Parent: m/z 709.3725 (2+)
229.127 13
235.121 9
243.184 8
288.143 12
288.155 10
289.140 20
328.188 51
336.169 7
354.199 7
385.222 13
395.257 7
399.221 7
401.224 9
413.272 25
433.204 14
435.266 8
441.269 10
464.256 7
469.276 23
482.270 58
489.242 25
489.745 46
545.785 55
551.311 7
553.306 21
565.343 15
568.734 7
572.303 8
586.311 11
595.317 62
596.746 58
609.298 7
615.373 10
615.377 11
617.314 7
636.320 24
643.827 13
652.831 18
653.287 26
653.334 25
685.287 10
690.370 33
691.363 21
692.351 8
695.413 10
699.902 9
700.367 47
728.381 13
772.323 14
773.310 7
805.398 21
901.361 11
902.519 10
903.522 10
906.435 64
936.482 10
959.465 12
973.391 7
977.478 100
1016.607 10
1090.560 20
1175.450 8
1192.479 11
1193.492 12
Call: IDVIATDHAPHTK [very high]
Elemental formula: C62H100N18O20
Monoisotopic mass: 1416.7361 Da
Bonds covered: 11 of 12
Residues whose order the peaks leave open: H11-T12
Marked peaks: b3 = 328.188, y3 = 385.222, internal-DVIA = 399.221, a4 = 413.272, b4 = 441.269, y4-H2O = 464.256, y4 = 482.270, y9^2+ = 489.242, y10^2+ = 545.785, y5 = 553.306, y11-H2O^2+ = 586.311, y11^2+ = 595.317, b12^2+ = 636.320, y12-H2O^2+ = 643.827, y12^2+ = 652.831, y12^2+ isotope = 653.334, y6 = 690.370, precursor-H2O^2+ = 700.367, b7 = 728.381, y7 = 805.398, y8 = 906.435, b9 = 936.482, y9-H2O = 959.465, y9 = 977.478, y10 = 1090.560
Probable co-eluting peptide: LIGYAESHDEER [z=2] - y3 = 433.204, y5 = 685.287, y6 = 772.323, y7 = 901.361, y10 = 1192.479

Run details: Source organism: Flavobacterium sp. F52. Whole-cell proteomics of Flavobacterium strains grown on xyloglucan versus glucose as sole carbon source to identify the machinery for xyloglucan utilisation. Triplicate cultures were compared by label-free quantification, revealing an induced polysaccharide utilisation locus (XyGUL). Proteolysis was carried out with trypsin. Recorded on Orbitrap Fusion.